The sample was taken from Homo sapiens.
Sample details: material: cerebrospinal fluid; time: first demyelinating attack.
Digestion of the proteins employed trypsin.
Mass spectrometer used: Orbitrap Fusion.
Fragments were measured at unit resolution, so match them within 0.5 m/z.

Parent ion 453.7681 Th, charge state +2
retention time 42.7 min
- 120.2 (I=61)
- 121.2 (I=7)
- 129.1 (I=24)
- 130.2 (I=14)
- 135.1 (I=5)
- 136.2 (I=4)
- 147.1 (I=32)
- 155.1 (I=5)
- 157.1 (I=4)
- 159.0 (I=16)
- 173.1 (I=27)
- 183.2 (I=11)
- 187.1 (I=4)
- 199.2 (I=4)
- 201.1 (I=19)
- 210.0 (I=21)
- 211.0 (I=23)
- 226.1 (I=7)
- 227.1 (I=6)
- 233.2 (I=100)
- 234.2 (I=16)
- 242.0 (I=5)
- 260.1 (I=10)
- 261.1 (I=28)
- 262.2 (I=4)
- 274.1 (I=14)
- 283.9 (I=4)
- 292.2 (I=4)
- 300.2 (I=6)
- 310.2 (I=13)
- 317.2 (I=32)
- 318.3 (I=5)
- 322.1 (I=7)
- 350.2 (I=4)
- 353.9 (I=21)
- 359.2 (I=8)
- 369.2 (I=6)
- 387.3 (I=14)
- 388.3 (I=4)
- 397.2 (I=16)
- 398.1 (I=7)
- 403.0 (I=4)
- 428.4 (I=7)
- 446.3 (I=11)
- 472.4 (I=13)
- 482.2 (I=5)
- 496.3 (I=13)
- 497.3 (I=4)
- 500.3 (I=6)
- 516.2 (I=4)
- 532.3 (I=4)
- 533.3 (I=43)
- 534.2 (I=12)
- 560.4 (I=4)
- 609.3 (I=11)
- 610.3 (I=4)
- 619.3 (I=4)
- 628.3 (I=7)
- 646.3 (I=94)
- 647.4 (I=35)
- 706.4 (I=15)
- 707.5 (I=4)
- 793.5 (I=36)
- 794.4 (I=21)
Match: LFLSEGLK (prob. 0.99)
Modified residues: none | Chemical formula: C43H71N9O12 | Mass error: -0.6 ppm | Matched intensity: 55% | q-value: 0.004 | Source protein: Alpha-1-antitrypsin (SERPINA1, P01009) | Location: 142-149 | Observed mass: 905.522 Da | Peptide ends: one end was not made by the enzyme | Order not fixed by the main ion series: none
Explained peaks:
147.1,y1
260.1,y2
317.2,y3
446.3,y4
533.3,y5
646.3,y6
793.5,y7
397.2,y7^2
261.1,b2
129.1,y1-H2O
300.2,y3-NH3
516.2,y5-NH3
628.3,y6-H2O
233.2,a2
619.3,a6
120.2,F immonium
534.2,y5 iso1
794.4,y7 iso1